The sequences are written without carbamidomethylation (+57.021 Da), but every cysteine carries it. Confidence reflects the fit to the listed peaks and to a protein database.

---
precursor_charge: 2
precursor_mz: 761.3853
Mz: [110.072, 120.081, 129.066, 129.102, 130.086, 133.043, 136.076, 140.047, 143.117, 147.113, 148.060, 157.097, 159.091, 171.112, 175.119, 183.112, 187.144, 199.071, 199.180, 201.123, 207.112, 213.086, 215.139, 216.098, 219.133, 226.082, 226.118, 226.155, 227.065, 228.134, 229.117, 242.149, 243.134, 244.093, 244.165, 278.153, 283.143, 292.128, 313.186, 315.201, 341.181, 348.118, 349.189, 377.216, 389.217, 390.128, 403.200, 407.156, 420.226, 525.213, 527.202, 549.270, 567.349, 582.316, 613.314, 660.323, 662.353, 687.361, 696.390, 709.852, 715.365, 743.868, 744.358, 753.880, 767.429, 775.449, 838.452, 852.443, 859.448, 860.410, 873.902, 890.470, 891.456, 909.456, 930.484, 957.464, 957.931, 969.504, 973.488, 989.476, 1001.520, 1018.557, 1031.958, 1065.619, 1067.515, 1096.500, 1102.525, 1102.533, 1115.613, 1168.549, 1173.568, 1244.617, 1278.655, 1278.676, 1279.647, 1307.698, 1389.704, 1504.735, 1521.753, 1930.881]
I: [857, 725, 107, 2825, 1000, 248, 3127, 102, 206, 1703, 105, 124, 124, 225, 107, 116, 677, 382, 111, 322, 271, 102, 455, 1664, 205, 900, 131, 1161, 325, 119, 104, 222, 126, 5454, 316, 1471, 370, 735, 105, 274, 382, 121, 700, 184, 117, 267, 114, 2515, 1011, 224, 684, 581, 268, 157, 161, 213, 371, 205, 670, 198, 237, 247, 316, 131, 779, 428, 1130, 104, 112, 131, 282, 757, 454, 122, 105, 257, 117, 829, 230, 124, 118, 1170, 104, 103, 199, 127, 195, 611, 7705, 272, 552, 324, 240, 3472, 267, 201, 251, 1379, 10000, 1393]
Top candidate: NEYPKDIIEAAMK
Conf.: 0.99
Other contenders: nothing close
PTMs: none
Elemental formula: C67H108N16O22S
Theoretical neutral mass: 1520.7545 Da
Error: +1.0 ppm
Explained intensity: 74%
Neutral mass: 1520.756 Da
Peak identities:
* 1521.753 = precursor
* 1115.613 = y10
* 244.093 = b2
* 1278.676 = y11
* 136.076 = Imm-Y
* 129.102 = y1-H2O
* 407.156 = b3
* 147.113 = y1
* 216.098 = a2
* 278.153 = y2
* 1018.557 = y9
* 226.155 = internal PK
* 420.226 = y4
* 130.086 = y1-NH3
* 226.082 = b2-H2O
* 890.470 = y8
* 349.189 = y3
* 696.390 = internal PKDIIE
* 1102.533 = b9
* 549.270 = y5
* 1173.568 = b10
* 215.139 = internal IE-CO
* 775.449 = y7
* 341.181 = internal PKD
* 662.353 = y6
* 227.065 = b2-NH3
* 1244.617 = b11
* 201.123 = internal DI-CO
* 567.349 = internal PKDII
* 390.128 = b3-NH3
* 1389.704 = y12-H2O
* 973.488 = b8
* 860.410 = b7
* 243.134 = internal IE
* 1001.520 = y9-NH3
* 389.217 = internal YPK
* 403.200 = y4-NH3
* 229.117 = internal DI

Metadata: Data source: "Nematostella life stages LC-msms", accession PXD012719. The material is from Nematostella vectensis. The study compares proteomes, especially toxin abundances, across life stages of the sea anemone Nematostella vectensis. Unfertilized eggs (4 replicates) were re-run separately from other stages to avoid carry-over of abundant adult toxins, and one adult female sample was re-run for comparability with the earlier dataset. Proteolysis: trypsin. The instrument was Q Exactive. Peaks come from MaxQuant's processed lists, in which most multiply charged fragments are given as 1+.